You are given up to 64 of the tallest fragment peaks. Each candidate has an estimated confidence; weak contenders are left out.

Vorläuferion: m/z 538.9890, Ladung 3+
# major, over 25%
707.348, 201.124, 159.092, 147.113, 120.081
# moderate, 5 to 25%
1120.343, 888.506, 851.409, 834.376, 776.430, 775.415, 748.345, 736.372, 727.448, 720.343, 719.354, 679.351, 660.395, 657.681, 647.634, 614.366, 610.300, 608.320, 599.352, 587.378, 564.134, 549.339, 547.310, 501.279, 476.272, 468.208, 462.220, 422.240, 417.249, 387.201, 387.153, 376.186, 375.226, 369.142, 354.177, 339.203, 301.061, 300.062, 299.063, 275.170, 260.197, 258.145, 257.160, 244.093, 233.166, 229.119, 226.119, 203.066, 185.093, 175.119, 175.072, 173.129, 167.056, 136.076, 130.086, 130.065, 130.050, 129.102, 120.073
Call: KFPQLILDLATDLK
Chance of being right: 99%
Other contenders: n/a
PTMs: none; Chemical formula: C76H127N17O21; Theoretical neutral mass: 1613.9392 Da; Matched intensity: 38%; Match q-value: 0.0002; Order taken from the database: K1-Q4
Ion assignments: 120.081: imm. F | 129.102: y1-18 | 130.086: y1-17 | 147.113: y1 | 260.197: y2 | 339.203: int. PQL | 375.226: y3 | 476.272: y4 | 501.279: b4 | 547.310: y5 | 614.366: b5 | 660.395: y6 | 727.448: b6 | 775.415: y7 | 888.506: y8

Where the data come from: The protease here was trypsin. The fragmentation method was HCD.